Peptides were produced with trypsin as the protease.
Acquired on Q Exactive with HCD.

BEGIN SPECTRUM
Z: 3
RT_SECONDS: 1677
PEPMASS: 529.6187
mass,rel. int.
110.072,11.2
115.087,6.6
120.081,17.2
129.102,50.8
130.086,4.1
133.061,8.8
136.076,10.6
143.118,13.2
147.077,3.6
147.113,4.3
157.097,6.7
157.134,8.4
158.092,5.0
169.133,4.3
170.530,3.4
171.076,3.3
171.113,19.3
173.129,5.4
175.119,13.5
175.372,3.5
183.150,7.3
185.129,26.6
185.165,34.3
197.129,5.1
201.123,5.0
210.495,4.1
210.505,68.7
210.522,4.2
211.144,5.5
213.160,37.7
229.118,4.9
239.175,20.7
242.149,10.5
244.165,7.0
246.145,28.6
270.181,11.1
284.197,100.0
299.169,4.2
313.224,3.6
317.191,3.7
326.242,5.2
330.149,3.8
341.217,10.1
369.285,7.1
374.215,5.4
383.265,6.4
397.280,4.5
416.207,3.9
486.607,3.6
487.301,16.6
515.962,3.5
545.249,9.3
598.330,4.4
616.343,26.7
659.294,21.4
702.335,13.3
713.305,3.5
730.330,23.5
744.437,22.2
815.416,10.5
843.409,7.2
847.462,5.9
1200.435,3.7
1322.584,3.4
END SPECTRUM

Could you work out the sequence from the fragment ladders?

The precursor at m/z 529.6187, charge 3+, has a neutral mass of 1585.834 Da.

y series, C-terminal residue first, counted from water plus a proton (19.018):
y1 175.119: +156.101 = R
y3 374.215: +199.096 = tentatively A + Q, order unknown
y4 487.301: +113.086 = L/I
y5 616.343: +129.042 = E
y6 744.437: +128.094 = K
From the end of the y ladder to the whole peptide (MH+): 842.40 = a stretch of undetermined residues

From a start of one proton (1.007), the b ions read from the N-terminal end:
b(n) 416.207: +415.200 = a stretch of undetermined residues
b(n) 545.249: +129.042 = E
b(n) 659.294: +114.045 = N
b(n) 730.330: +71.036 = A
b(n) 843.409: +113.079 = L/I

Result: [415.200 Da]ENALKEL[199.096 Da]R, incomplete where a mass is shown. L is written for L/I.

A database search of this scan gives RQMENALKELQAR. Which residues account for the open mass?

415.200 Da is RQM, whose residues add up to 415.200.
199.096 Da is QA, whose residues add up to 199.096.
Its calculated mass is 1585.836 Da, and the precursor gives 1585.834.

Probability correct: 99%
Fragment ions:
- y5, 616.343
- b6, 730.330
- y6, 744.437
- b5, 659.294
- y4, 487.301
- y1, 175.119
- a6, 702.335
- a7, 815.416
- b4, 545.249
- b7, 843.409
- y3, 374.215
- y1-NH3, 158.092
- y5-H2O, 598.330
- NAL internal, 299.169
- b3, 416.207
- b5^2, 330.149
- ALK internal, 313.224
- b6-NH3, 713.305